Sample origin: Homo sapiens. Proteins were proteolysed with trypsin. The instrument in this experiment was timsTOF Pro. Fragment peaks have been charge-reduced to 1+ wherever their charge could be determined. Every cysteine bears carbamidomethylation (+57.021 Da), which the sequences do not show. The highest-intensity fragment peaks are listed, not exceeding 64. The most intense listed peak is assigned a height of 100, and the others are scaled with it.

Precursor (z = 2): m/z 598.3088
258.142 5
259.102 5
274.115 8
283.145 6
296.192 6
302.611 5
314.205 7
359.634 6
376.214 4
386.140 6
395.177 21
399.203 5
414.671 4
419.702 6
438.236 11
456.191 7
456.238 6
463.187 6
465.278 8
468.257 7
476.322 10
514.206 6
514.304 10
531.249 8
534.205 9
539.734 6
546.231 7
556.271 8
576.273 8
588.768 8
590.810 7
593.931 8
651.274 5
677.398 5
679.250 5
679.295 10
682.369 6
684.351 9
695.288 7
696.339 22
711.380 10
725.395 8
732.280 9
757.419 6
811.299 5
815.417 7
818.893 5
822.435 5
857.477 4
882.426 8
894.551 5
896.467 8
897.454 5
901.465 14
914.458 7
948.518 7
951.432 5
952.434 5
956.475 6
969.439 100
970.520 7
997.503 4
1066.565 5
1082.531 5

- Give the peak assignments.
  * 258.142 = y2-NH3
* 296.192 = b3-H2O
* 314.205 = b3
* 438.236 = y3
* 679.295 = y6-NH3
* 696.339 = y6
* 882.426 = y7
* 951.432 = y8-H2O
* 952.434 = y8-NH3
* 969.439 = y8
* 1082.531 = y9

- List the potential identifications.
  LISWSGNYQK
Confidence: near certain, 99%
Competing matches: -